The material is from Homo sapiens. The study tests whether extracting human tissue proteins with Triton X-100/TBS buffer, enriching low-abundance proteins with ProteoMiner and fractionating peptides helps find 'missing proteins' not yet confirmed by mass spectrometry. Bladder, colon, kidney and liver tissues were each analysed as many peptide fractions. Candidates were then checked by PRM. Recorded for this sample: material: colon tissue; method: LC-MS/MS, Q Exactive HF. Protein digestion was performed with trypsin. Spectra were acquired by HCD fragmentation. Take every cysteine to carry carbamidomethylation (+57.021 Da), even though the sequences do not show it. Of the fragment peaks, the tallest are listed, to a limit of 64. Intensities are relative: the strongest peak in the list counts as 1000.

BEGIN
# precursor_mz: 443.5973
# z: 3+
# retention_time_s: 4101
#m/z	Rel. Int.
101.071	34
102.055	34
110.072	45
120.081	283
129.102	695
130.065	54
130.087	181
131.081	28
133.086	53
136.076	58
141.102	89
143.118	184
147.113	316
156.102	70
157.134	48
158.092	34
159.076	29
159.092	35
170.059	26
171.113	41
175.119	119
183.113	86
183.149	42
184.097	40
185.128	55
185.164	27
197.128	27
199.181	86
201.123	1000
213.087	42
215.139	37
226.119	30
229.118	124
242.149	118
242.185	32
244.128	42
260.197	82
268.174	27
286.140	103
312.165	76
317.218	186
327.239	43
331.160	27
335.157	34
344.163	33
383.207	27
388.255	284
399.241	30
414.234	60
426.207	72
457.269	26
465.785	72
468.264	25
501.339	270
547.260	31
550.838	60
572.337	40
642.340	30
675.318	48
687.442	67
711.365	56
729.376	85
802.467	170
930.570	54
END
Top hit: DLGLKDSVLAGLK (very strong, 99%)
Modifications: none | Calculated mass: 1327.7711 Da | Precursor mass error: -0.8 ppm | Share of listed intensity explained: 70% | Species: Homo sapiens | Observed mass: 1327.770 Da | Residues whose order the peaks leave open: D1-L2
Interpreted peaks:
y1	147.113
y2	260.197
y3	317.218
y4	388.255
y5	501.339
y7	687.442
y8	802.467
y9	930.570
y9++	465.785
y11++	550.838
b2	229.118
b3	286.140
b6	642.340
b7	729.376
y1-H2O	129.102
y1-NH3	130.087
y2-H2O	242.185
y9-NH3++	457.269
b7-H2O	711.365
a2	201.123
LG-CO internal	143.118
LA-CO internal	157.134
LG internal	171.113
LA internal	185.128
LAG internal	242.149
KD internal	244.128
KDS internal	331.160
GLKD internal	414.234